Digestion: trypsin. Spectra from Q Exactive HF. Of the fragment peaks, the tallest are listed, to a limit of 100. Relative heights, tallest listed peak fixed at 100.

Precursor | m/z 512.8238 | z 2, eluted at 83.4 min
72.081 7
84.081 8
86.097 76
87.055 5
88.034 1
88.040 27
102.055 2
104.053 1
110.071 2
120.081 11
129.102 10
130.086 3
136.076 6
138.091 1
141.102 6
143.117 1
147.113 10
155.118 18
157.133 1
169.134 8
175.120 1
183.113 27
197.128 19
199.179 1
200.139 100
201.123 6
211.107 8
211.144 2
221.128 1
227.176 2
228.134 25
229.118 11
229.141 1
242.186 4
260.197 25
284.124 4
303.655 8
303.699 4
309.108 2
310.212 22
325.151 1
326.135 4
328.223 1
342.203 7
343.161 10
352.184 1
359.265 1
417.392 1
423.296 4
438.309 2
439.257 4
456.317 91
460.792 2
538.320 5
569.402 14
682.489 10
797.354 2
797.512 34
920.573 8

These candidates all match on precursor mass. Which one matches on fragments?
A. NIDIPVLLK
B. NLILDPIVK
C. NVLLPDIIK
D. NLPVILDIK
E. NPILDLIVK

(A)

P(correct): 0.99
Ions assigned: 147.113: y1, 260.197: y2, 569.402: y5, 682.489: y6, 797.512: y7, 228.134: b2, 343.161: b3, 129.102: y1-H2O, 130.086: y1-NH3, 242.186: y2-H2O, 211.107: b2-NH3, 325.151: b3-H2O, 326.135: b3-NH3, 87.055: a1, 200.139: a2, 169.134: internal PV-CO, 197.128: internal PV, 199.179: internal LL-CO, 201.123: internal ID-CO, 211.144: internal IP, 227.176: internal LL, 229.118: internal ID, 310.212: internal IPV, 342.203: internal IDI, 423.296: internal IPVL, 439.257: internal IDIP, 72.081: imm(V), 84.081: imm(K-NH3), 86.097: imm(L/I), 88.040: imm(D)